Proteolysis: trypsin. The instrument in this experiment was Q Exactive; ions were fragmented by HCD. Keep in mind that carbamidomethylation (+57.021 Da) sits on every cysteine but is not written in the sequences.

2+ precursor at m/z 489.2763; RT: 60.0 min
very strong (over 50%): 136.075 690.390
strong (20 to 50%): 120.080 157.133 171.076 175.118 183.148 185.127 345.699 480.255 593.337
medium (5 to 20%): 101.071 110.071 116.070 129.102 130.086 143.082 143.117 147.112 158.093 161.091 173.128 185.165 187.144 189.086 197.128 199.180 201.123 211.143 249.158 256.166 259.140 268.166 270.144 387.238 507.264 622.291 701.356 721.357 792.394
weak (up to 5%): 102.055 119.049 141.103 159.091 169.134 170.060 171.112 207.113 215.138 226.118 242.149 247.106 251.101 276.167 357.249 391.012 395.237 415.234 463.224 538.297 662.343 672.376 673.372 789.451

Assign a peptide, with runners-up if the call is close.
STVPIGFTR (prob. 99%)

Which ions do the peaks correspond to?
{"y1": 175.118, "y2": 276.167, "y4": 480.255, "y5": 593.337, "y6": 690.390, "y6(2+)": 345.699, "y7": 789.451, "y7(2+)": 395.237, "b2": 189.086, "y1-17": 158.093, "y2-17": 259.140, "y4-17": 463.224, "y6-18": 672.376, "b2-18": 171.076, "b3-18": 270.144, "a2": 161.091, "internal IG-28": 143.117, "internal VP-28": 169.134, "internal IG": 171.112, "internal TV-28": 173.128, "internal PI-28": 183.148, "internal VP": 197.128, "internal TV": 201.123, "internal PI": 211.143, "internal PIG": 268.166, "internal PIGF": 415.234, "immonium F": 120.080}

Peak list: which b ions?
b2.